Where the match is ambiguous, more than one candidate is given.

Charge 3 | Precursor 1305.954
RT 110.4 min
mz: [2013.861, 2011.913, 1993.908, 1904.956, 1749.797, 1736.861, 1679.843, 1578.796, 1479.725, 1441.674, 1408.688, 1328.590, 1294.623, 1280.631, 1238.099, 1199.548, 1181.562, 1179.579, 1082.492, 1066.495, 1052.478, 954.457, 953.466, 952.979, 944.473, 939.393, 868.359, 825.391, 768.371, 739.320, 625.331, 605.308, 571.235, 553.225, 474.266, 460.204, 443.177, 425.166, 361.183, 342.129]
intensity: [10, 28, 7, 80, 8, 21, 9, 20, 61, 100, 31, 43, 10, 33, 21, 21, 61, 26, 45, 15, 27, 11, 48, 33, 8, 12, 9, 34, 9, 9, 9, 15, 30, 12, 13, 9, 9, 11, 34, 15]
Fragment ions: y3 = 361.183, y4 = 474.266, y5 = 605.308, y6 = 768.371, y7 = 825.391, y9 = 1082.492, y10 = 1181.562, y11 = 1280.631, y12 = 1408.688, y13 = 1479.725, y14 = 1578.796, y15 = 1679.843, y16 = 1736.861, y18 = 1904.956, y18++ = 952.979, y23++ = 1238.099, b6 = 739.320, b7 = 868.359, b8 = 939.393, b9 = 1052.478, b10 = 1199.548, b11 = 1328.590, b12 = 1441.674, b17 = 2011.913, y18-NH3++ = 944.473, b17-H2O = 1993.908, PDE internal = 342.129, PDET internal = 443.177, PDETQ internal = 571.235
Peptide call: FDPNQHEALFEIPDETQPAGTVAQVVEQGYMIGER (99%)
Mods: none | Elemental formula: C172H259N45O58S | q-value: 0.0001 | Protein match: Protein GrpE (grpE, A0A3G8M1I1) | Residues: 147-181 | Precursor neutral mass: 3914.840 Da | Order taken from the database: F1-H6, P13-Q17, P18-A19, E27-Q28, G33-R35

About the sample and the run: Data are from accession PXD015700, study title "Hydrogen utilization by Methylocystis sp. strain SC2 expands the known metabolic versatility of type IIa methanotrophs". Material from Methylocystis hydrogenophila was analysed. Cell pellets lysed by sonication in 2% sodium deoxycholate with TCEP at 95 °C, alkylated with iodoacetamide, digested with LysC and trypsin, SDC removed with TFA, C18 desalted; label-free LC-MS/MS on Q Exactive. Sample details: strain: SC2; material: cells. Digest: trypsin. Instrument used: Q Exactive.